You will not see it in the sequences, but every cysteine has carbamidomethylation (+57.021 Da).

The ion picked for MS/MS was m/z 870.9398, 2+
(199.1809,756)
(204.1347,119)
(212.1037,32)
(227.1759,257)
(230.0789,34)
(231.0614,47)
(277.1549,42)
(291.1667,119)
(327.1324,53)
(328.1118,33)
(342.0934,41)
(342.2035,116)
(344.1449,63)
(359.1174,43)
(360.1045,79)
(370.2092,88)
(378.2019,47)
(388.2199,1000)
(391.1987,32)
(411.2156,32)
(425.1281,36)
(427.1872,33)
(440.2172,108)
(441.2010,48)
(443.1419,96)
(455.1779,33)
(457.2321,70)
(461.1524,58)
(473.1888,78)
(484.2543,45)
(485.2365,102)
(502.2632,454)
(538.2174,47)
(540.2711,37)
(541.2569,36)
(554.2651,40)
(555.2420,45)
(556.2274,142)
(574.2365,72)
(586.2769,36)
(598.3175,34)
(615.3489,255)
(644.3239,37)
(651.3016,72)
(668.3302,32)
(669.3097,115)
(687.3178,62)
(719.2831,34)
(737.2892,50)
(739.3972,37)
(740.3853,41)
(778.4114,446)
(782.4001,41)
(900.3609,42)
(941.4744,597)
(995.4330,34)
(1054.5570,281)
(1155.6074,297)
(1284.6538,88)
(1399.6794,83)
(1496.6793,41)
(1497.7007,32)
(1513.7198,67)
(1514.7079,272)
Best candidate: LLDN(+0.98)ETLYYLNPSGK, probability 99%
Elemental formula: C79H121N17O27
Calculated monoisotopic mass: 1739.8618 Da
Mass error: +1.9 ppm
Share of listed intensity explained: 83%
Cleavages seen: 12 of 14
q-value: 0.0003
Observed mass: 1739.865 Da
Order not shown by the fragments: G14-K15
Labelled peaks: a2 199.1809, y2 204.1347, internal-NP 212.1037, b2 227.1759, internal-DN(+0.98) 231.0614, internal-LY 277.1549, y3 291.1667, internal-YY 327.1324, internal-DN(+0.98)E-H2O 342.0934, b3 342.2035, internal-LDN(+0.98) 344.1449, internal-DN(+0.98)E 360.1045, y4-H2O 370.2092, internal-TLY 378.2019, y4 388.2199, internal-YLN 391.1987, internal-LYY 440.2172, b4 457.2321, internal-DN(+0.98)ET 461.1524, internal-LDN(+0.98)E 473.1888, y5-H2O 484.2543, y5-NH3 485.2365, y5 502.2632, internal-YYLN 554.2651, b5 586.2769, y6-NH3 598.3175, y6 615.3489, b6-H2O 669.3097, b6 687.3178, y7 778.4114, b7-H2O 782.4001, y8 941.4744, y9 1054.5570, y10 1155.6074, y11 1284.6538, y12 1399.6794, y13 1514.7079

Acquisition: The sample: organism: Plasmodium falciparum; strain: NF54; extract: streptavidin pull-down of biotinylated proteins; method: nanoLC-MS/MS Orbitrap Exploris 480 DDA positive mode. The proteins underwent trypsin digestion. Which fragmentation method? HCD.